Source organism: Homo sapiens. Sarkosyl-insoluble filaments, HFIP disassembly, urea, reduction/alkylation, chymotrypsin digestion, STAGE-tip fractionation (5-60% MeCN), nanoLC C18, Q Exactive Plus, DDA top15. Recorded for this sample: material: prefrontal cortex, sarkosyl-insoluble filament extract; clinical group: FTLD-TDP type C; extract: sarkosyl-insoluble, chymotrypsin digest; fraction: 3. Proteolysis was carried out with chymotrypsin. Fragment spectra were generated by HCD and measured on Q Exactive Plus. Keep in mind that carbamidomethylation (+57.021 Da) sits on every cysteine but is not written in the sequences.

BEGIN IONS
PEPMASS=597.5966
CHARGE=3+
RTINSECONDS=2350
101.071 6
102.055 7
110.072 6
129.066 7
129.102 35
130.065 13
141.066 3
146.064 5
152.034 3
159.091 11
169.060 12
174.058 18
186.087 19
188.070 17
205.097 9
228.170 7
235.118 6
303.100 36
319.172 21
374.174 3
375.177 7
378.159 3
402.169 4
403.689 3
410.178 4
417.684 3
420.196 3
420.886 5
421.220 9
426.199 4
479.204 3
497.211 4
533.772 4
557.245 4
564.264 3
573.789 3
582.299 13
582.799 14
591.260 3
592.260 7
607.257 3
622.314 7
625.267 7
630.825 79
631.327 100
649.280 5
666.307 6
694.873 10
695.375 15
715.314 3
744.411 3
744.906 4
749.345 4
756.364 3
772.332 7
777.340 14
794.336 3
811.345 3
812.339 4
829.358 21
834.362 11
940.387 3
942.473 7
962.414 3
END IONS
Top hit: GQPHGGGWGQGGGTHSQW
Certainty: 99%
Competing matches: n/a
Elemental formula: C77H103N27O24 | Calculated mass: 1789.7669 Da | Precursor error: +0.6 ppm | Explained intensity: 24% | Bond coverage: 10 of 17 | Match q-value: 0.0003 | Protein match: Major prion protein (PRNP, P04156) | Measured neutral mass: 1789.768 Da
What each peak is: {"101.071": "imm Q", "110.072": "imm H", "159.091": "imm W", "169.060": "b2-NH3", "186.087": "b2", "205.097": "y1", "378.159": "y7-NH3++", "417.684": "b9++", "420.196": "b4", "557.245": "y4", "591.260": "b7", "592.260": "int. PHGGGW", "715.314": "y6", "749.345": "a8", "772.332": "y7", "777.340": "b8", "794.336": "y16-H2O++", "811.345": "y8-H2O", "812.339": "y8-NH3", "829.358": "y8", "834.362": "b9", "940.387": "y9-NH3", "962.414": "b10"}